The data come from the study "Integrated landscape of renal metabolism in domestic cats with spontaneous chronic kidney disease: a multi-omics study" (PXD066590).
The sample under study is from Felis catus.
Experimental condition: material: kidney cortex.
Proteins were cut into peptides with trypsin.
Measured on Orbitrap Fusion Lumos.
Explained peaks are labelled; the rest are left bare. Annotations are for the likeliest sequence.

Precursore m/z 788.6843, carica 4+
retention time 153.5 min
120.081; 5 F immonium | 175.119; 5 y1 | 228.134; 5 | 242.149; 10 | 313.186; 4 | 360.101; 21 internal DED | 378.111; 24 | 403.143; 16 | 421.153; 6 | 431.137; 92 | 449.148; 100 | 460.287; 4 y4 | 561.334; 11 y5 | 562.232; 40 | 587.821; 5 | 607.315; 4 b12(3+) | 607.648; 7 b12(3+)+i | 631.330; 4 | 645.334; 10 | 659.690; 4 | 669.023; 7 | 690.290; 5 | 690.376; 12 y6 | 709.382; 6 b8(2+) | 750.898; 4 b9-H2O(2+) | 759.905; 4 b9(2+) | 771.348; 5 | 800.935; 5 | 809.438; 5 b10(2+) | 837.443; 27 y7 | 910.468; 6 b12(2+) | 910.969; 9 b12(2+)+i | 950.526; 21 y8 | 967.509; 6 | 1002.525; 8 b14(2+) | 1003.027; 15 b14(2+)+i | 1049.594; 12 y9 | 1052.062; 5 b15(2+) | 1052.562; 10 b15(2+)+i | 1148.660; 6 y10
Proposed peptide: VK(tmt)EDEDDK(tmt)TVSDLAVVLFETATLR (very strong, 99%)
Molecular formula: C133[13C]8H233N31[15N]2O47
Calculated monoisotopic mass: 3150.7066 Da
Mass error: +0.5 ppm
Backbone bonds with an ion: 12 of 23
Measured neutral mass: 3150.708 Da
Order taken from the database: V1-K8, S11-D12, L13-A14, A21-L23